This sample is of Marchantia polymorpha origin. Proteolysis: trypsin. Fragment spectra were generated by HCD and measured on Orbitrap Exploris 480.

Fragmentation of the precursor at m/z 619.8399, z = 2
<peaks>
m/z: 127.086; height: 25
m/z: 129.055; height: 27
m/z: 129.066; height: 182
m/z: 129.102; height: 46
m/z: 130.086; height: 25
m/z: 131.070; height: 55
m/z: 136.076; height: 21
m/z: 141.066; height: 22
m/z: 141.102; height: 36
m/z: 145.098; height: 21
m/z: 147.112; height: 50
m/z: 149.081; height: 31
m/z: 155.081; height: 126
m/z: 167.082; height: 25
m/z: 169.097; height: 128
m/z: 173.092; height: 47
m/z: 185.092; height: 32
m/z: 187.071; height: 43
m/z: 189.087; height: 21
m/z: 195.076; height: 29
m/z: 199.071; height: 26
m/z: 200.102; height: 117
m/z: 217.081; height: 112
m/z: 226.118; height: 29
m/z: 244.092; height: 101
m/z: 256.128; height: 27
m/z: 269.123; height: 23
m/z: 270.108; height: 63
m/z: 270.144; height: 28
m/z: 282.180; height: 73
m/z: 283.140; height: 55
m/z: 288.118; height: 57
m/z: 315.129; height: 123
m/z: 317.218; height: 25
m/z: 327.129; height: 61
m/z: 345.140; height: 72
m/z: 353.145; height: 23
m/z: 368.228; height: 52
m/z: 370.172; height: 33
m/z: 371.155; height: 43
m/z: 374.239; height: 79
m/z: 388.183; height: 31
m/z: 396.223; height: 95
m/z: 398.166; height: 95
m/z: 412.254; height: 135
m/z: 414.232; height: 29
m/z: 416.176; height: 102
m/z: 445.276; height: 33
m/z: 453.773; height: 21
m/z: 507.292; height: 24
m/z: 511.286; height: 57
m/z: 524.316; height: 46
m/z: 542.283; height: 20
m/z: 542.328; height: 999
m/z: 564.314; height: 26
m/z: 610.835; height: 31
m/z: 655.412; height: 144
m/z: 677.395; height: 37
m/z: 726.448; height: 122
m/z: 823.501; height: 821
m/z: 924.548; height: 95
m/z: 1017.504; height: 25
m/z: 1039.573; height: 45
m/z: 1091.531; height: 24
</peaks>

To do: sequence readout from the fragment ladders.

The precursor ion (m/z 619.8399, charge 2+) has a neutral mass of 1237.665 Da.

y ladder (C-terminus first), start = water + proton (19.018):
y1 147.112: +128.094 = K
y3 317.218: +170.106 = a gap that could be A + V, or G + L/I
y4 374.239: +57.021 = G
y5 445.276: +71.037 = A
y6 542.328: +97.052 = P
y7 655.412: +113.084 = L/I
y8 726.448: +71.036 = A
y9 823.501: +97.053 = P
y10 924.548: +101.047 = T
y11 1039.573: +115.025 = D
Gap between the last y ion and the whole peptide (MH+): 199.10 = a gap that could be A + Q

Start at 1.007 (a proton) and follow the b series from the N-terminus:
b ion 129.066: +128.059 = a gap that could be Q, or A + G
b ion 200.102: +71.036 = A
b ion 315.129: +115.027 = D
b ion 416.176: +101.047 = T

The steps fix <gap 128.059>ADTPALPAG<gap 170.106>K, where a mass stands for residues that they leave open. Leu and Ile weigh the same, so both are written L.

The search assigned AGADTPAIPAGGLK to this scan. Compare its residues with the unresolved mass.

AG weighs 128.059, for the gap of 128.059.
GL weighs 170.106, for the gap of 170.106.
Calculated mass 1237.667 Da; observed 1237.665 Da.

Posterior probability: 0.99
Peaks accounted for: b2 at 129.066; y1-H2O at 129.102; y1-NH3 at 130.086; int(PA-CO) at 141.102; y1 at 147.112; int(PA) at 169.097; int(AD) at 187.071; int(DT-CO) at 189.087; int(DT-H2O) at 199.071; b3 at 200.102; int(DT) at 217.081; int(PAG) at 226.118; int(GAD) at 244.092; int(ADT-H2O) at 270.108; int(TPA) at 270.144; int(PAI) at 282.180; int(PAGG) at 283.140; int(ADT) at 288.118; b4 at 315.129; y3 at 317.218; int(GADT) at 345.140; y4 at 374.239; a5 at 388.183; int(PAGGL) at 396.223; b5-H2O at 398.166; y9(2+) at 412.254; b5 at 416.176; y5 at 445.276; y10-H2O(2+) at 453.773; int(PAIPAG) at 507.292; y11-H2O(2+) at 511.286; y6 at 542.328; precursor-H2O(2+) at 610.835; y7 at 655.412; y8 at 726.448; y9 at 823.501; y10 at 924.548; y11 at 1039.573